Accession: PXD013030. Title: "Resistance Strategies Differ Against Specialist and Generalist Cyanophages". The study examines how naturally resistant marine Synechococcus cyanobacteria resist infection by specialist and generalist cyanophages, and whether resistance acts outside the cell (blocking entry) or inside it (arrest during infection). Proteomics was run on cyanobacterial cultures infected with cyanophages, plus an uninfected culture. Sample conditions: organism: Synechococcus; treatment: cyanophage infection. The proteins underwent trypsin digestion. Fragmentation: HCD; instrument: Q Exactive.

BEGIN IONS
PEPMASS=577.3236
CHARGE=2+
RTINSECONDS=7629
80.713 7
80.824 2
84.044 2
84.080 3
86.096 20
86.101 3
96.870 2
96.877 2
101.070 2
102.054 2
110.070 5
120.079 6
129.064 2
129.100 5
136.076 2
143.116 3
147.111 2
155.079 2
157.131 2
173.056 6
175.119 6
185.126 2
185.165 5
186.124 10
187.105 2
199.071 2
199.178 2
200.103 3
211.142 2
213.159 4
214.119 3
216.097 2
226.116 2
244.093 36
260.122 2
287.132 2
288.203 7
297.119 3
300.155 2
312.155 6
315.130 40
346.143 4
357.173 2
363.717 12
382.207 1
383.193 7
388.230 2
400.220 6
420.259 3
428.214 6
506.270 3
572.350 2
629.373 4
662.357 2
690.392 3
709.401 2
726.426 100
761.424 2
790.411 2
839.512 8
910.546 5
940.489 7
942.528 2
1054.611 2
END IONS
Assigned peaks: 726.43 [y8]; 315.13 [b4]; 244.09 [b3]; 86.10 [imm L/I]; 363.72 [y8^2]; 839.51 [y9]; 400.22 [a5]; 428.21 [b5]; 173.06 [b2]; 175.12 [y1]; 910.55 [y10]; 629.37 [y7]; 214.12 [internal AAA]; 200.10 [internal GAA]; 297.12 [b4-H2O]; 420.26 [y9^2]; 388.23 [y4]; 216.10 [a3]; 101.07 [internal GA-CO]; 129.06 [internal GA]; 709.40 [y8-NH3]; 572.35 [y6]; 226.12 [internal PGA]
Possible identities: {"DGAALPGALAAAR": 0.99}
Mods: none; Chemical formula: C49H84N16O16; Explained intensity: 67%; Cleavages seen: 8 of 12; Observed mass: 1152.633 Da; Order taken from the database: D1-G2, A8-L9